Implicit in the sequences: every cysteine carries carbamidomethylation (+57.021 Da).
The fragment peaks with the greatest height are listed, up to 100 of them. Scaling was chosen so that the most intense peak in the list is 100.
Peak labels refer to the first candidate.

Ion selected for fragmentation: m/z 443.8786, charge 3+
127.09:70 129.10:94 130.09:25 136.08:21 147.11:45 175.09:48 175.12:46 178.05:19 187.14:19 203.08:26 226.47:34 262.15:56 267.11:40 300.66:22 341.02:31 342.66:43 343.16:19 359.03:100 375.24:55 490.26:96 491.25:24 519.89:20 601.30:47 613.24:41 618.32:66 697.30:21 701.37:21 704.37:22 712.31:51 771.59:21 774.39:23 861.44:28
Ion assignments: {"a2": 175.09, "y1": 175.12, "b2": 203.08, "y2": 262.15, "int. EH": 267.11, "y5-H2O++": 300.66, "y3": 375.24, "y4": 490.26, "y5-NH3": 601.30, "b6": 613.24, "y5": 618.32, "b7": 712.31, "y8": 861.44}
Peptide matches: {"AMEHSGVQDISR": "99%"}
Chemical formula: C53H88N18O20S; Monoisotopic mass: 1328.6143 Da; Matched intensity: 48%; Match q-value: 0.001; Measured neutral mass: 1328.614 Da

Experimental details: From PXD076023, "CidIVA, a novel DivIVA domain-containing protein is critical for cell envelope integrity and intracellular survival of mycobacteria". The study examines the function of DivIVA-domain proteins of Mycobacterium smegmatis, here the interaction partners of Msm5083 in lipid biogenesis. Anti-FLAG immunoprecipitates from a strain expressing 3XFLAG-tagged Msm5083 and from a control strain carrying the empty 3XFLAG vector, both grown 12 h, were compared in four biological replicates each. Sample conditions: organism: Mycobacterium smegmatis; material: cell lysate immunoprecipitate; treatment: anti-FLAG pull-down; time: 12 h growth. Protein digestion was performed with trypsin. Run on orbitrap, fragmented with HCD.